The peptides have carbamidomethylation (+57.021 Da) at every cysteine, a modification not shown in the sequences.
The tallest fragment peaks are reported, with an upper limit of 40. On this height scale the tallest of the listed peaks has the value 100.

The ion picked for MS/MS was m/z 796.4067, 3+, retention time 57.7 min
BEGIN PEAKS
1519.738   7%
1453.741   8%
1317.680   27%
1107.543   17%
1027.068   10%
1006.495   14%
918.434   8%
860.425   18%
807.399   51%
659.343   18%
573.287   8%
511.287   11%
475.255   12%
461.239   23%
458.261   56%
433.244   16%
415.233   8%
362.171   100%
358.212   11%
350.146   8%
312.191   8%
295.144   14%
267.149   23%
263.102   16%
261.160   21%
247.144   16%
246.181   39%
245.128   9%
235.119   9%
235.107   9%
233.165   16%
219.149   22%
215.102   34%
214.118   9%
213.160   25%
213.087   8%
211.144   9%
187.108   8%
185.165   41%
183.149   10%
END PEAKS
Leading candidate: VDFVIFFSDPLTAQPHDPDVK (prob. 99%)
Modified residues: none; Theoretical neutral mass: 2386.1845 Da; Precursor error: +5.8 ppm; Cleavages seen: 11 of 20; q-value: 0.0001; Precursor neutral mass: 2386.198 Da; Stretches of unproven order: V1-D2, I5-F7, S8-D9, P10-L11, A13-Q14, P15-H16, P18-D19, V20-K21
Fragment ions: {"183.149": "internal PL-CO", "185.165": "internal VI-CO", "187.108": "a2+", "211.144": "internal PL", "213.087": "internal DP", "213.160": "internal VI", "215.102": "b2+", "219.149": "internal FV-CO", "233.165": "internal IF-CO", "235.107": "internal FS", "235.119": "internal PH", "246.181": "y2+", "247.144": "internal FV", "261.160": "internal IF", "263.102": "internal DF", "267.149": "internal FF-CO", "295.144": "internal FF", "312.191": "internal PLT", "350.146": "internal PHD", "362.171": "b3+", "433.244": "a4+", "458.261": "y4+", "461.239": "b4+", "475.255": "internal DFVI", "511.287": "internal PLTAQ", "573.287": "y5+", "659.343": "y12++", "807.399": "y7+", "918.434": "y8-NH3+", "1006.495": "y9+", "1107.543": "y10+", "1317.680": "y12+", "1519.738": "y14+"}

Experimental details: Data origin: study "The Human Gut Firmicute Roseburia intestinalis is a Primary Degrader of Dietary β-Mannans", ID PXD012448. The sample was sourced from Roseburia intestinalis L1-82. The enzyme used for digestion was trypsin. Instrument = Q Exactive; fragmentation = HCD.